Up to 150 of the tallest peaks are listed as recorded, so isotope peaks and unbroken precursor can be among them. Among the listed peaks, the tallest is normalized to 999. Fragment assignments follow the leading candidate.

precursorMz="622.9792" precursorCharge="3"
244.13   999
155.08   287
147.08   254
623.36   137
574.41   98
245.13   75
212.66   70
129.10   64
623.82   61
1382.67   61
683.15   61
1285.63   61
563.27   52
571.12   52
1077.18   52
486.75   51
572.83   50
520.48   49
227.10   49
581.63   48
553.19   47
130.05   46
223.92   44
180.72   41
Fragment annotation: none made
Proposed peptide: none found

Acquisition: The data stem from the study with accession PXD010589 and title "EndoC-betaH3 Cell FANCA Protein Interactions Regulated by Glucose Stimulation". Source organism: Homo sapiens. The sample: strain: EndoC-betaH3; material: cell lysate immunoprecipitate; treatment: glucose 5 mM; extract: co-immunoprecipitation eluate, in-gel digest. Fragment m/z values are accurate only to about 0.5.